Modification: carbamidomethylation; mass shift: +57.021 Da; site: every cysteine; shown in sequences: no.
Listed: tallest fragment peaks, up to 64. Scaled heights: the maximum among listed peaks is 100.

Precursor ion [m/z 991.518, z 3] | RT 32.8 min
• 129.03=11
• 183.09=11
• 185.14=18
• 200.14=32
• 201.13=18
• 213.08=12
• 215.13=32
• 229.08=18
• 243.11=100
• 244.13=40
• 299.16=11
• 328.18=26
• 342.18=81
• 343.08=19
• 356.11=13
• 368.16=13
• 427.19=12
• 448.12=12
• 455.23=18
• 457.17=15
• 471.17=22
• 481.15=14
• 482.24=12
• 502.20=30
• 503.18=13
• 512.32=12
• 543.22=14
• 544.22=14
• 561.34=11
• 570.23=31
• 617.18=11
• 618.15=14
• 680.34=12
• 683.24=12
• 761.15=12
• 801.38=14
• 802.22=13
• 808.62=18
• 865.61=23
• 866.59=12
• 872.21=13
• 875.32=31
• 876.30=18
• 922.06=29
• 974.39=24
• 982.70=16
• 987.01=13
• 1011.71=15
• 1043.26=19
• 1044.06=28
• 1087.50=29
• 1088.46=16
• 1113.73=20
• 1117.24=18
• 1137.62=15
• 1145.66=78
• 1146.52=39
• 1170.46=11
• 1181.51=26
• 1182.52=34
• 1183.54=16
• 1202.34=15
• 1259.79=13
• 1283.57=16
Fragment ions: 244.13: y2, 543.22: y5, 875.32: y8, 974.39: y9, 1087.50: y10, 544.22: y10++, 865.61: y17++, 922.06: y18++, 987.01: y19++, 1117.24: y21++, 1145.66: y22++, 1202.34: y23++, 1259.79: y24++, 243.11: b2, 342.18: b3, 455.23: b4, 570.23: b5, 683.24: b6, 129.03: y1-H2O, 215.13: a2, 427.19: a4, 876.30: y8 13C, 1088.46: y10 13C
Leading candidate: LEVIDLGFNEINSDGGLVLVNAM(+15.99)GNKPK
Certainty: 99%
Formula: C130H214N34O43S; Calculated monoisotopic mass: 2971.5325 Da; Matched intensity: 49%; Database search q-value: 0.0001; Residues whose order the peaks leave open: L1-E2, F8-N9, N12-V18, N21-M23, G24-K26, P27-K28

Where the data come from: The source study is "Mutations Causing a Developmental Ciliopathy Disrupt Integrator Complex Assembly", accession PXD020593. The study's record names Drosophila melanogaster and Homo sapiens. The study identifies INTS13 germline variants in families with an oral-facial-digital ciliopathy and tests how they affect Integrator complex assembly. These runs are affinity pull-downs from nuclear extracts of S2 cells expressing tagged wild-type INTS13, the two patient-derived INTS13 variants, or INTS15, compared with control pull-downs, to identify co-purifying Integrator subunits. Cleavage enzyme: trypsin. The measurements were made on Orbitrap Fusion. MS2 resolution: low (0.5 m/z tolerance).